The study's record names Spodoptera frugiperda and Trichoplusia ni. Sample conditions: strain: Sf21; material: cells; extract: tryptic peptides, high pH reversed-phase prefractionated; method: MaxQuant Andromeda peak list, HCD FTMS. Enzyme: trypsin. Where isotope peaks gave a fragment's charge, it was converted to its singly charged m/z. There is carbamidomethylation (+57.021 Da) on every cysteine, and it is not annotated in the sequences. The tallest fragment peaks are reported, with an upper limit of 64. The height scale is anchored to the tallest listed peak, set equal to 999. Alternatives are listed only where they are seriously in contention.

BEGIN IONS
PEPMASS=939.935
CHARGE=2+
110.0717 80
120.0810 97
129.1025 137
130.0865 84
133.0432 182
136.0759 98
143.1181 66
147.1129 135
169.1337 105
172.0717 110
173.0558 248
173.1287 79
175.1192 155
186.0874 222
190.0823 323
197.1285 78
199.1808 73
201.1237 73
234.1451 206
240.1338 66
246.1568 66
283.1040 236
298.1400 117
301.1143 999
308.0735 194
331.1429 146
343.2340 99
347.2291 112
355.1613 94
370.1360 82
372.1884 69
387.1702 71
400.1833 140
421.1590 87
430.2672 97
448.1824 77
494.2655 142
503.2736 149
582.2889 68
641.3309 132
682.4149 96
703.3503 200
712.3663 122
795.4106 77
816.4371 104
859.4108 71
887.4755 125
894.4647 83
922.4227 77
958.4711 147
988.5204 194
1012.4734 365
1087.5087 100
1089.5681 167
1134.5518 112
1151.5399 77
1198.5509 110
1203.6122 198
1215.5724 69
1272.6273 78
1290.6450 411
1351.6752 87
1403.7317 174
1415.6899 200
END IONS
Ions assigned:
- y1 +K, 147.1129
- y2 +S, 234.1451
- y3 +I, 347.2291
- y4 +M(ox), 494.2655
- y5 +F, 641.3309
- y6 +A, 712.3663
- y7 +M(ox), 859.4108
- b2 +DG, 173.0558
- b3 +Q, 301.1143
- b4 +V, 400.1833
- y1-H2O, 129.1025
- y1-NH3, 130.0865
- y4-CH4SO, 430.2672
- y7-CH4SO, 795.4106
- y8-CH4SO, 958.4711
- y9-CH4SO, 1087.5087
- y10-CH4SO, 1215.5724
- y12-CH4SO, 1415.6899
- b3-H2O, 283.1040
- b6-H2O, 582.2889
- a4, 372.1884
- imm(F), 120.0810
- imm(Y), 136.0759
Hits:
  DGQVSLQEYM(ox)AFM(ox)ISK, probability 0.99
Molecular formula: C81H127N19O28S2 | Monoisotopic mass: 1877.8539 Da